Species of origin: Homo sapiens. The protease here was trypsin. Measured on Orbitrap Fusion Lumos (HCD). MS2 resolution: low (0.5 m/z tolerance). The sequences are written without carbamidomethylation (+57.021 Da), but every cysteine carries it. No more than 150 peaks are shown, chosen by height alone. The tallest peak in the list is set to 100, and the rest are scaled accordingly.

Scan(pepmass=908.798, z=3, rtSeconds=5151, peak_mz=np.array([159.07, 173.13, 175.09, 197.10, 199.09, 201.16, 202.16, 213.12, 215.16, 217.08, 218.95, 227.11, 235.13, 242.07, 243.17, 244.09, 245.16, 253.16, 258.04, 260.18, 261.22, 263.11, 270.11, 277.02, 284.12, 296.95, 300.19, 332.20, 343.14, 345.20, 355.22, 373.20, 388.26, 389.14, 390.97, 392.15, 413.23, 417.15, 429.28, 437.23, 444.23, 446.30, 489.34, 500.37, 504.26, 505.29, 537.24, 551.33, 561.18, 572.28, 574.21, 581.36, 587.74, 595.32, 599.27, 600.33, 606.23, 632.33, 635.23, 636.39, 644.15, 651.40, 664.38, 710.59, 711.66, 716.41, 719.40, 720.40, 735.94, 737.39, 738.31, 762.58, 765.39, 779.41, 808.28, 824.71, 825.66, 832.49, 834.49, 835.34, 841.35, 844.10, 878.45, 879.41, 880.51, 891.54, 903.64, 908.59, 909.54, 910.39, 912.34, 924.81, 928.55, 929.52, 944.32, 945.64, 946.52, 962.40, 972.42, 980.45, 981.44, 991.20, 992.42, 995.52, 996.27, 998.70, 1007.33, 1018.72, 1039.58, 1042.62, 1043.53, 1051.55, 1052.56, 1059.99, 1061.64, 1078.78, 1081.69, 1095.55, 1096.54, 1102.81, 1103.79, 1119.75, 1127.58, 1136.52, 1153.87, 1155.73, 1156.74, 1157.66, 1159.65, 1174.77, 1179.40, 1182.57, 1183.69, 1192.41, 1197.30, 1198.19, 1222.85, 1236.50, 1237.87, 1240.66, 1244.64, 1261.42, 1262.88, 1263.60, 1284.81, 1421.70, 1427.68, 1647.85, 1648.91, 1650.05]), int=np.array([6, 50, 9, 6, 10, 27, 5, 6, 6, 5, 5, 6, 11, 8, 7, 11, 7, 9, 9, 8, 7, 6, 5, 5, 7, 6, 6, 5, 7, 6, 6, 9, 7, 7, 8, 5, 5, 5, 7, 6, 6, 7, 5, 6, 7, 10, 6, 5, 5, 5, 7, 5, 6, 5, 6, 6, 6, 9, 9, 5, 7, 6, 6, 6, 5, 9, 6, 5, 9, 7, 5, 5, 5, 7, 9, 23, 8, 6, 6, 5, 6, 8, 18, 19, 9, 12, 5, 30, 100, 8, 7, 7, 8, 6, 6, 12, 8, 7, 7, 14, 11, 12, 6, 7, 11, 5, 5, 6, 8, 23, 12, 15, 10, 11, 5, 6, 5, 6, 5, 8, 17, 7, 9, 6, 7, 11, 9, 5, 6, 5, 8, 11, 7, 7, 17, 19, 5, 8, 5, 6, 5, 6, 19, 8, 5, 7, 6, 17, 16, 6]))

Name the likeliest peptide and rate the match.
SLMSTSEVLEPEHELPLSLWGEIK (99%)

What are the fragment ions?
159.07	W immonium
173.13	a2
201.16	b2
260.18	y2
332.20	b3
429.28	y4-NH3
446.30	y4
632.33	y5
824.71	y14^2+
832.49	y7
928.55	y8-NH3
929.52	y8-NH3 13C
945.64	y8 or y16^2+
1042.62	y9
1043.53	y9 13C
1153.87	y20^2+
1155.73	y10
1156.74	y10 13C
1197.30	y21^2+
1262.88	y22^2+
1284.81	y11
1647.85	y14
1648.91	y14 13C

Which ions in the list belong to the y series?
y2, y4, y5, y7, y9, y10, y11, y14, y20, y21 and y22.